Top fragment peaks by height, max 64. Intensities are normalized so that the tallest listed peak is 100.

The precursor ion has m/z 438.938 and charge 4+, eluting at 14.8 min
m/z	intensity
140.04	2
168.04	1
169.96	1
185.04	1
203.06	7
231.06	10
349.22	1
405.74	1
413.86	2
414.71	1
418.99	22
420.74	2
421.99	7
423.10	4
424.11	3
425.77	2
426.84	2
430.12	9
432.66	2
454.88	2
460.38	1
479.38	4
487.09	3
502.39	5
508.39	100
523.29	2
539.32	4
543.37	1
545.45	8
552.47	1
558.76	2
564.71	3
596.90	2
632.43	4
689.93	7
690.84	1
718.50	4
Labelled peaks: 523.29 [y8 2+], 596.90 [y9 2+], 632.43 [y10 2+], 421.99 [y10 3+], 689.93 [y11 2+], 718.50 [y12 2+], 479.38 [y12 3+], 508.39 [y13 3+], 231.06 [b2], 430.12 [y3-NH3], 203.06 [a2]
Top candidate: TESGDAFHGEQM[Oxidation]HYK (very high, 99%)
Chemical formula: C74H105N21O27S
Theoretical neutral mass: 1751.7209 Da
Matched intensity: 66%
Bond coverage: 6 of 14
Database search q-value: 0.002
Observed mass: 1751.723 Da

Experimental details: Instrument: Orbitrap Fusion ETD; fragmentation: CID. Low-resolution MS/MS; allow 0.5 m/z on fragment masses. No biological sample was used; the peptides were synthesised.